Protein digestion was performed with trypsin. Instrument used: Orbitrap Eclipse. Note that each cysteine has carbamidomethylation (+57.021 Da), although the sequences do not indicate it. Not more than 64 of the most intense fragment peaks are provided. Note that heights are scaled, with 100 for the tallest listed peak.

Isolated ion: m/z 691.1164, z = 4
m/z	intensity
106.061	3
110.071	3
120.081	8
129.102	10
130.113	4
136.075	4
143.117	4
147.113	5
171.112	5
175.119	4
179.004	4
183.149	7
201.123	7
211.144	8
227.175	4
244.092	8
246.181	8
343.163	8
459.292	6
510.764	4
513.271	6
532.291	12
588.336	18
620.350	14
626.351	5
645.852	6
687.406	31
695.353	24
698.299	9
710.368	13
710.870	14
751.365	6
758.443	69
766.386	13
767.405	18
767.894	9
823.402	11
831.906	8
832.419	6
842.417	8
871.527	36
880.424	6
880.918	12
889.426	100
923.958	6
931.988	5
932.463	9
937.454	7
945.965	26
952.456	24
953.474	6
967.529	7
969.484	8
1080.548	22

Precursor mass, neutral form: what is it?
Neutral mass = 4 × (m/z − 1.00728) = 2760.436 Da.

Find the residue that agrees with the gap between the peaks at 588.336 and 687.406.
The gap equals 99.070 and corresponds to valine (V), which has a residue mass of 99.068.

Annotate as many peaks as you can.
[(889.426, "b15++"), (758.443, "y7"), (871.527, "y8"), (687.406, "y6"), (945.965, "b16++"), (695.353, "b5"), (952.456, "b8"), (1080.548, "b9"), (588.336, "y5"), (710.870, "b12++ isotope"), (710.368, "b12++"), (766.386, "b6"), (880.918, "b15-NH3++"), (532.291, "b4"), (823.402, "b7"), (129.102, "y1-H2O"), (698.299, "int PLENED"), (343.163, "int VEN"), (831.906, "b14++"), (211.144, "int PL"), (246.181, "y2"), (244.092, "int EN"), (120.081, "immonium F"), (183.149, "int PL-CO"), (937.454, "b16-NH3++"), (645.852, "b11++"), (880.424, "b15-H2O++"), (459.292, "y4"), (147.113, "y1"), (171.112, "int AV"), (136.075, "immonium Y"), (227.175, "int II"), (143.117, "int AV-CO")]

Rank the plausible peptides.
1. LRFDYAGEKPLENEDIIAVENVVK: near certain, 99%